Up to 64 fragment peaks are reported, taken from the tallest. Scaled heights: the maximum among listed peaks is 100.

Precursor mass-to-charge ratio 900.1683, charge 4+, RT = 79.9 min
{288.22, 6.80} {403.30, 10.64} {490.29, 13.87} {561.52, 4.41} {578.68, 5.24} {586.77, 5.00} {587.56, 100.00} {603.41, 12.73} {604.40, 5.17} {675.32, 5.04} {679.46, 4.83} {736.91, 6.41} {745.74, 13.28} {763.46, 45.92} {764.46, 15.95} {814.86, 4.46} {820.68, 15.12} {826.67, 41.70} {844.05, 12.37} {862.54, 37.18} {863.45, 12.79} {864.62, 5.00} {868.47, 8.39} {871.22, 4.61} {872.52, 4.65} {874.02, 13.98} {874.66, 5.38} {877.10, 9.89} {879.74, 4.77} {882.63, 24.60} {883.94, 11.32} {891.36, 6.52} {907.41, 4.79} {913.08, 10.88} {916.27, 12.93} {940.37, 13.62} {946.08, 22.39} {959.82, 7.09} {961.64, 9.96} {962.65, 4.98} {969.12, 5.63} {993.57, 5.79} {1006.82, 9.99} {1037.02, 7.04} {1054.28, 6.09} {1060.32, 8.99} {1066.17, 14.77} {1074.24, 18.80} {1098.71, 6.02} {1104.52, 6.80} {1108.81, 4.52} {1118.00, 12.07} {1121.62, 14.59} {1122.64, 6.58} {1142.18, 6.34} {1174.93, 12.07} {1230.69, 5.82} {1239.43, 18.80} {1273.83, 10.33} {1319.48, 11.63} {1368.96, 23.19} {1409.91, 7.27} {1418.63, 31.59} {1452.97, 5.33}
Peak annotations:
  288.22 y2 +LR
  403.30 y3 +D
  490.29 y4 +S
  603.41 y5 +L
  763.46 y6 +C[Carbamidomethyl]
  862.54 y7 +V
  961.64 y8 +V
  1121.62 y9 +C[Carbamidomethyl]
  561.52 y9(2+)
  587.56 b6(2+)
  679.46 b8(2+) +PS
  736.91 b9(2+) +D
  916.27 b12(2+) +DEN
  959.82 b13(2+) +S
  1074.24 b15(2+) +DN
  1118.00 b16(2+) +S
  1174.93 b17(2+) +N
  1239.43 b18(2+) +E
  1319.48 b19(2+) +C[Carbamidomethyl]
  1368.96 b20(2+) +V
  1418.63 b21(2+) +V
  1104.52 y9-17
  604.40 y5 13C
  764.46 y6 13C
  863.45 y7 13C
  962.65 y8 13C
  1122.64 y9 13C
Candidate sequences:
1) [TMT6plex]-NNQETK[TMT6plex]PSDDENSDNSNEC[Carbamidomethyl]VVC[Carbamidomethyl]LSDLR (prob. 99%)
Modified residues: a TMT 6/10/11-plex tag on the N-terminus, a TMT 6/10/11-plex tag on K6, carbamidomethylation on C19 and carbamidomethylation on C22 | Formula: C137[13C]8H235N41[15N]2O59S2 | Calculated mass: 3596.6361 Da | Precursor error: +2.2 ppm | Intensity explained: 57% | Cleavages seen: 16 of 26 | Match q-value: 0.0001 | Protein match: E3 ubiquitin-protein ligase MGRN1 (MGRN1, O60291) | Organism: Homo sapiens

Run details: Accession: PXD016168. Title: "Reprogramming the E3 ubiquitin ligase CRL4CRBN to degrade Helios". Origin (species): Homo sapiens. Conditions of this sample: run type: fraction series; strain: Jurkat; material: cells; health: T-cell acute lymphoblastic leukemia cell line; time: 4 hours; tmt channels: vehicle (DMSO) x3, ALV1 1 µM, ALV2 1 µM; fraction: 14. Digestion: trypsin. MS/MS on Orbitrap Fusion Lumos, fragmentation by CID. Expect fragment mass errors of up to 0.5 m/z.